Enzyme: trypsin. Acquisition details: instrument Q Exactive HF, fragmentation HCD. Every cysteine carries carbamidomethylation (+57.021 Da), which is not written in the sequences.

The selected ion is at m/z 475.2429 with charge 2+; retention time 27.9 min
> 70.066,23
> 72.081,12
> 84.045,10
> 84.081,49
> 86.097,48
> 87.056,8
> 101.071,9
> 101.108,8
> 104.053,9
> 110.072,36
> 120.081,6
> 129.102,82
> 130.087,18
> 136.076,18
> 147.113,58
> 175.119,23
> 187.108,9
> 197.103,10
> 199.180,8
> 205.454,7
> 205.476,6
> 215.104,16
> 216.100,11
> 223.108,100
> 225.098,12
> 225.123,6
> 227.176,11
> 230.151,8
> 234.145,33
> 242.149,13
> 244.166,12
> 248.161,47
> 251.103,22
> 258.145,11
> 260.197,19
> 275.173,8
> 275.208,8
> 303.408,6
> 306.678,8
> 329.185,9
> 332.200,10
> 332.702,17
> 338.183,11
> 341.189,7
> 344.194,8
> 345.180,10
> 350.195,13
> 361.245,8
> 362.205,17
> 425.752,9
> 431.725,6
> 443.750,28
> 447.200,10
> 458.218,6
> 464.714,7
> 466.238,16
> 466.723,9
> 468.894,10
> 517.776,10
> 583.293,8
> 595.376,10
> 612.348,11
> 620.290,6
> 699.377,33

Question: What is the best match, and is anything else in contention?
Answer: TNKPM(+15.99)AGSK [firm]

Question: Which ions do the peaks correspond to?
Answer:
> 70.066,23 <P immonium>
> 72.081,12 <unknown>
> 84.045,10 <unknown>
> 84.081,49 <K-17 immonium>
> 86.097,48 <unknown>
> 87.056,8 <N immonium>
> 101.071,9 <unknown>
> 101.108,8 <K immonium>
> 104.053,9 <M immonium>
> 110.072,36 <unknown>
> 120.081,6 <unknown>
> 129.102,82 <y1-18>
> 130.087,18 <y1-17>
> 136.076,18 <unknown>
> 147.113,58 <y1>
> 175.119,23 <unknown>
> 187.108,9 <unknown>
> 197.103,10 <unknown>
> 199.180,8 <unknown>
> 205.454,7 <unknown>
> 205.476,6 <unknown>
> 215.104,16 <unknown>
> 216.100,11 <b2>
> 223.108,100 <unknown>
> 225.098,12 <unknown>
> 225.123,6 <unknown>
> 227.176,11 <unknown>
> 230.151,8 <unknown>
> 234.145,33 <y2>
> 242.149,13 <unknown>
> 244.166,12 <unknown>
> 248.161,47 <unknown>
> 251.103,22 <unknown>
> 258.145,11 <unknown>
> 260.197,19 <unknown>
> 275.173,8 <unknown>
> 275.208,8 <unknown>
> 303.408,6 <unknown>
> 306.678,8 <unknown>
> 329.185,9 <unknown>
> 332.200,10 <unknown>
> 332.702,17 <unknown>
> 338.183,11 <unknown>
> 341.189,7 <unknown>
> 344.194,8 <b3>
> 345.180,10 <y4-17>
> 350.195,13 <unknown>
> 361.245,8 <unknown>
> 362.205,17 <y4>
> 425.752,9 <unknown>
> 431.725,6 <unknown>
> 443.750,28 <unknown>
> 447.200,10 <unknown>
> 458.218,6 <unknown>
> 464.714,7 <unknown>
> 466.238,16 <p-18^2>
> 466.723,9 <unknown>
> 468.894,10 <unknown>
> 517.776,10 <unknown>
> 583.293,8 <unknown>
> 595.376,10 <unknown>
> 612.348,11 <unknown>
> 620.290,6 <unknown>
> 699.377,33 <unknown>

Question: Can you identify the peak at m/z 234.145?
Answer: At m/z 234.145 the ion is y2, which denotes the last 2 residues (SK), charge 1+.

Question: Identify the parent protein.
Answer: Trichohyalin-like protein 1 (TCHHL1, Q5QJ38), residues 208 to 216.